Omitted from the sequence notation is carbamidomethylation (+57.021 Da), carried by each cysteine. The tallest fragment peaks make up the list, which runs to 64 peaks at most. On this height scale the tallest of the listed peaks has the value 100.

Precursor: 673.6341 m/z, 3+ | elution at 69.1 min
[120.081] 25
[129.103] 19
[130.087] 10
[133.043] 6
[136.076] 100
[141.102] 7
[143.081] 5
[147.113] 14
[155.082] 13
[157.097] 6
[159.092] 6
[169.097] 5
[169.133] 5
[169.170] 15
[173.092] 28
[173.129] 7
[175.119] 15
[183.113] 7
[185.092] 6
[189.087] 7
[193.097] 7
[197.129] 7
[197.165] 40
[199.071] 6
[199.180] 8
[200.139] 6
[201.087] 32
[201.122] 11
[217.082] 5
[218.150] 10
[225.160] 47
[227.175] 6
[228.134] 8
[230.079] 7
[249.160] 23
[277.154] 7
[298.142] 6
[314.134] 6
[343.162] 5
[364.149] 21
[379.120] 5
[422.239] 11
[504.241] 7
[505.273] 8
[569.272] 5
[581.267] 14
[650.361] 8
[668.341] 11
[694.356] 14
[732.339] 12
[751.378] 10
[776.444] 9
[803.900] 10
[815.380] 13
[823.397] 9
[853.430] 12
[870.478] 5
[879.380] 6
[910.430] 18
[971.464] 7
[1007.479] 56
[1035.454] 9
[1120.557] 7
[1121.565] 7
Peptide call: AEYILNDTGYM(+15.99)YM(+15.99)GFAK (very strong, 99%)
Modifications: oxidation on M11 and oxidation on M13
Error: +0.2 ppm
Matched intensity: 43%
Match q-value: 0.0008
Protein match: Protein-glutamine gamma-glutamyltransferase 4 (Tgm4, Q8BZH1)
Observed mass: 2017.880 Da
Order not shown by the fragments: A1-E2, I4-Y10
Peak identities:
* 136.076 = Imm-Y
* 201.087 = b2
* 173.092 = a2
* 120.081 = Imm-F
* 364.149 = b3
* 129.103 = y1-H2O
* 147.113 = y1
* 815.380 = y7-CH4SO
* 732.339 = y6
* 668.341 = y6-CH4SO
* 201.122 = y2-NH3
* 422.239 = y4
* 130.087 = y1-NH3
* 218.150 = y2
* 1035.454 = y9-CH4SO
* 505.273 = y5-CH4SO
* 183.113 = y3^2
* 879.380 = y7
* 200.139 = y2-H2O
* 569.272 = y5
* 343.162 = LND internal

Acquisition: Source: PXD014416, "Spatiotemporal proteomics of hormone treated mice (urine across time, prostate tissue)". Sampled organism(s): Mus musculus. Recorded for this sample: material: prostate; treatment: untreated; time: 8 weeks. Enzyme: trypsin. Mass spectrometer Q Exactive, fragmentation HCD.